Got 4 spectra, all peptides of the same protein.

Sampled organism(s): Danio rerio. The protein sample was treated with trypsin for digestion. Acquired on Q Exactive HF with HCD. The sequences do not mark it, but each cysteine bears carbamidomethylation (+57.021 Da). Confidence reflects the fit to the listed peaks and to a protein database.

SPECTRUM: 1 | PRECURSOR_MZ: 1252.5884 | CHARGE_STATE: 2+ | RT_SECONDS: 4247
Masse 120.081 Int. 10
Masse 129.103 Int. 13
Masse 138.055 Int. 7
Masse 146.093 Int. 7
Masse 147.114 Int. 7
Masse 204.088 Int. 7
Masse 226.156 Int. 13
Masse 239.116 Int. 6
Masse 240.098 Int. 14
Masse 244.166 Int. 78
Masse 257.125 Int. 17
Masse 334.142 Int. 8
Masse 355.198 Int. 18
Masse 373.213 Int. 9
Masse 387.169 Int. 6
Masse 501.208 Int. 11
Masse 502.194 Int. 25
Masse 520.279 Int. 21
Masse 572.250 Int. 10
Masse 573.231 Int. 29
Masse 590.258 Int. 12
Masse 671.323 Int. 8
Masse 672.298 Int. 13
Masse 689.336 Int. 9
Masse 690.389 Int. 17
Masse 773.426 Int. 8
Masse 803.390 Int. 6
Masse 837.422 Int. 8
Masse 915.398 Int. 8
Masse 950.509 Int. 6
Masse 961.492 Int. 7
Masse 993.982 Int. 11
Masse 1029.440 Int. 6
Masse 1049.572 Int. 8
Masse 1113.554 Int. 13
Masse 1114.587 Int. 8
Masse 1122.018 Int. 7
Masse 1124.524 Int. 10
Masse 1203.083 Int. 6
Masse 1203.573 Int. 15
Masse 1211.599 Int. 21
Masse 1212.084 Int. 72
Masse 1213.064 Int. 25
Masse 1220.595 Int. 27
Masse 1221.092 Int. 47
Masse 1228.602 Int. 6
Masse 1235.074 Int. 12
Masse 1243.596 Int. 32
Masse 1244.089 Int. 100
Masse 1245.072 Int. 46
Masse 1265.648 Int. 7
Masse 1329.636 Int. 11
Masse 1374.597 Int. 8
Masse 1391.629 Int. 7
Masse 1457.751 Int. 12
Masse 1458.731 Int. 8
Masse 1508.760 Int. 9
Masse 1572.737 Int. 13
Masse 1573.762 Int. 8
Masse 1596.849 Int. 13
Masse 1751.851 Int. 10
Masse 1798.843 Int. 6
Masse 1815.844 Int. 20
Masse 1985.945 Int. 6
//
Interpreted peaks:
ion	m/z
y1	147.114
y2	244.166
y3	373.213
y4	520.279
y6	690.389
y7	837.422
y8	950.509
y9	1113.554
y10	1228.602
y11	1329.636
y12	1457.751
y13	1572.737
y15	1815.844
y17	1985.945
y19++	1124.524
b2	257.125
b5	590.258
b6	689.336
b12	1391.629
y1-H2O	129.103
y2-H2O	226.156
y3-H2O	355.198
y7-CH4SO	773.426
y9-CH4SO	1049.572
y11-CH4SO	1265.648
y15-CH4SO	1751.851
y15-NH3	1798.843
b2-H2O	239.116
b2-NH3	240.098
b3-NH3	387.169
b4-H2O	501.208
b4-NH3	502.194
b5-H2O	572.250
b5-NH3	573.231
b6-H2O	671.323
b6-NH3	672.298
b8-NH3	915.398
b9-H2O	1029.440
b12-NH3	1374.597
b19-H2O++	1122.018
parent-CH4SO++	1220.595
parent-H2O++	1243.596
parent-NH3++	1244.089
internal FDA	334.142
Imm-F	120.081
parent-CH4SO++ M+1	1221.092
Possible sequences:
  QQFDAVNEDKTDYLM[Oxidation]GLFEPK (confidence 99%)

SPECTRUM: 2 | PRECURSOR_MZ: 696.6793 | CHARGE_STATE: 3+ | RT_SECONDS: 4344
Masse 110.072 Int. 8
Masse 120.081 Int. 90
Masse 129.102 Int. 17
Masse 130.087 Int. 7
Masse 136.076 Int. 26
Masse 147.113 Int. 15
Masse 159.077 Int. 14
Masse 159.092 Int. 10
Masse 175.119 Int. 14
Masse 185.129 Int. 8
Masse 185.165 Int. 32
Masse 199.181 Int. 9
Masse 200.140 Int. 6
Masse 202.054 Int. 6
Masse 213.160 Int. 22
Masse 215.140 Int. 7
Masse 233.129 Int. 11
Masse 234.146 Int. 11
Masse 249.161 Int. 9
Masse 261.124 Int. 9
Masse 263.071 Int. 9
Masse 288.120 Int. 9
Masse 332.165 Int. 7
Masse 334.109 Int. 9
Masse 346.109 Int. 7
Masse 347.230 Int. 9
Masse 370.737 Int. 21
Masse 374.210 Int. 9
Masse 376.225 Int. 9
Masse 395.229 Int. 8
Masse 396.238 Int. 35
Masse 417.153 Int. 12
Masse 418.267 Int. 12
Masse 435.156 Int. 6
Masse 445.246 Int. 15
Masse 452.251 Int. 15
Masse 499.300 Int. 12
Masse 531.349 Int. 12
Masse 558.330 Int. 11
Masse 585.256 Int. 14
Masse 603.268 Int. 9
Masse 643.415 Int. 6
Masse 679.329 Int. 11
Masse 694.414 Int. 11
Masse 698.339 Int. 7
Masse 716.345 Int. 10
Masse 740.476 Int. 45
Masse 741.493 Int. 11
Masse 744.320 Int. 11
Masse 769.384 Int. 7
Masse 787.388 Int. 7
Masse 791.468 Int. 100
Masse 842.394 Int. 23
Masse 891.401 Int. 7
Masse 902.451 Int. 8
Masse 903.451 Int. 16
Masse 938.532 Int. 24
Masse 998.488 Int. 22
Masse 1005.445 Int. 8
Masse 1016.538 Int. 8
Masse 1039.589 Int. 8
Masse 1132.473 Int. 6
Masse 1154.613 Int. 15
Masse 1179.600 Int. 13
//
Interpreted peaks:
ion	m/z
y1	147.113
y2	234.146
y3	347.230
y4	418.267
y5	531.349
y6	694.414
y7	791.468
y7++	396.238
y8	938.532
y9	1039.589
y10	1154.613
b2	159.077
b3	288.120
b6	603.268
b7	716.345
b8	787.388
y1-H2O	129.102
y1-NH3	130.087
b6-H2O	585.256
b7-H2O	698.339
internal LA	185.129
internal VL-CO	185.165
internal VL	213.160
internal PY-CO	233.129
internal PY	261.124
internal M[Oxidation]D	263.071
internal LAM[Oxidation]	332.165
internal AM[Oxidation]D	334.109
internal PYL	374.210
internal AM[Oxidation]DT	435.156
internal PYLA	445.246
internal PYLAL	558.330
Imm-F	120.081
Imm-Y	136.076
Possible sequences:
  TGEESVLAM[Oxidation]DTFPYLALSK (confidence 99%)

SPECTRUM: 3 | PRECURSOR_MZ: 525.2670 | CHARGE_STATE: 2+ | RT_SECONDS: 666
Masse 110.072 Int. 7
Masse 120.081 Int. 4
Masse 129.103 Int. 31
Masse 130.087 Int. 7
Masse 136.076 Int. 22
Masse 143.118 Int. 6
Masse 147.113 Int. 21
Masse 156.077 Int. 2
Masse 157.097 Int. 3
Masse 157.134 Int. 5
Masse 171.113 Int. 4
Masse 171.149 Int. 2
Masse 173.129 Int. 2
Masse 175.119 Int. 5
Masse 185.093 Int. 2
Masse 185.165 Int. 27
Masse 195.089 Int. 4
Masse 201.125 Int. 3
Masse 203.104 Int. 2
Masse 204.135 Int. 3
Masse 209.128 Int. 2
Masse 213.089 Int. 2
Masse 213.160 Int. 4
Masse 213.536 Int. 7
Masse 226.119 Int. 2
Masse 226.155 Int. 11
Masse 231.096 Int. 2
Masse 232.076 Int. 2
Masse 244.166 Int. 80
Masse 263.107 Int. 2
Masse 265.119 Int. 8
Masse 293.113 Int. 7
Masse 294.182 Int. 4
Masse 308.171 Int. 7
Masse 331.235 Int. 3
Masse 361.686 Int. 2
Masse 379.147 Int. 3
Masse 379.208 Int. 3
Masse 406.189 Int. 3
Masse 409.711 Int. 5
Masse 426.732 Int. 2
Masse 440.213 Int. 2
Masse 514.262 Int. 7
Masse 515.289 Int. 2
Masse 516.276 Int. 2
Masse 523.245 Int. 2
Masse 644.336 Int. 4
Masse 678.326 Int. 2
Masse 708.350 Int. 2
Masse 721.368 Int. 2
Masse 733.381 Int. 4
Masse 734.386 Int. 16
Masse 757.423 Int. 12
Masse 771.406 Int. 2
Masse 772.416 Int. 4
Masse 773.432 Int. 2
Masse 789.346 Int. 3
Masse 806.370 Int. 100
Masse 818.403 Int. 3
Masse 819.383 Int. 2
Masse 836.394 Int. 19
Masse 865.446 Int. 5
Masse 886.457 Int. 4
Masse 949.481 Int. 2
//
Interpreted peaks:
ion	m/z
y1	147.113
y2	244.166
y4	515.289
y5	644.336
y6	757.423
y6++	379.208
y7	886.457
b2	293.113
b6	806.370
y1-H2O	129.103
y1-NH3	130.087
y2-H2O	226.155
b6-NH3	789.346
a2	265.119
internal DP-CO	185.093
internal DP	213.089
internal LERD	514.262
Imm-Y	136.076
Possible sequences:
  YELERDPK (confidence 99%)

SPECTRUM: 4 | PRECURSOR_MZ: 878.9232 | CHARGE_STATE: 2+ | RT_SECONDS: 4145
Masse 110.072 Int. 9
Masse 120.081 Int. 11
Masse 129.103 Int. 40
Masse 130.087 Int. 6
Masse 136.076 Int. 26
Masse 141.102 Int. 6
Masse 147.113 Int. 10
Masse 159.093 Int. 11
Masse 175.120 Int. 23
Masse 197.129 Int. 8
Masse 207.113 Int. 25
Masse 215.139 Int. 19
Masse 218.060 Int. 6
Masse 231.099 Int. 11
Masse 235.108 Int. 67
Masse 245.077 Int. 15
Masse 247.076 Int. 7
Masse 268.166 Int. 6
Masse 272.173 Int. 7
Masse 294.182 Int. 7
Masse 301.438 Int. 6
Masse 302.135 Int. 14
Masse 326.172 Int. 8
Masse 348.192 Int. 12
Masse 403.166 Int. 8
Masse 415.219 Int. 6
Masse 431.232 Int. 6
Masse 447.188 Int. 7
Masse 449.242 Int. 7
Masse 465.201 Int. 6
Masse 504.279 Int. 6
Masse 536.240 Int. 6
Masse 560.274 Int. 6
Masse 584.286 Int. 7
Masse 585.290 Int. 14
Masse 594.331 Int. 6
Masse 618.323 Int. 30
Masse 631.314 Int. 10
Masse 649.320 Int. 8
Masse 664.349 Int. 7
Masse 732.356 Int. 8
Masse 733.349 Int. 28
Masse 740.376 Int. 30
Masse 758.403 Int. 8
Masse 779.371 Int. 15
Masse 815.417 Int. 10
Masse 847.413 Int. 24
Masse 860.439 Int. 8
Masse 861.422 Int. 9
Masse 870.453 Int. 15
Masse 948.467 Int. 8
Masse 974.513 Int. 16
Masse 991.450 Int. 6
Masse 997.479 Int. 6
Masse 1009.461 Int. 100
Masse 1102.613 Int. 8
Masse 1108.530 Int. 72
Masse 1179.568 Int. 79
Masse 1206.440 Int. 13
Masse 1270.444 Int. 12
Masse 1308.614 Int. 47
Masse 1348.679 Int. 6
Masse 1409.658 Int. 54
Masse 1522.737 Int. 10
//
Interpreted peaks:
ion	m/z
y1	175.120
y4	504.279
y5	618.323
y6	733.349
y8	1009.461
y9	1108.530
y10	1179.568
y11	1308.614
y12	1409.658
y13	1522.737
b2	235.108
b3	348.192
b4	449.242
b6	649.320
y8-H2O	991.450
b4-H2O	431.232
b5-H2O	560.274
b6-H2O	631.314
a2	207.113
internal LT-H2O	197.129
internal LT	215.139
internal TE	231.099
internal TEA	302.135
internal ALTE	415.219
Imm-F	120.081
Imm-Y	136.076
Possible sequences:
  YALTEAVEFDNSIER (confidence 99%)

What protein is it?
Intestinal-type alkaline phosphatase isoform X1 (alpi.2, A0AC58IF05).

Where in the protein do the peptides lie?
TGEESVLAMDTFPYLALSK (94-112), QQFDAVNEDKTDYLMGLFEPK (279-299), YELERDPK (303-310), YALTEAVEFDNSIER (354-368).

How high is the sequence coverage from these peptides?
The peptides include 63 of the 530 residues of the protein (12%).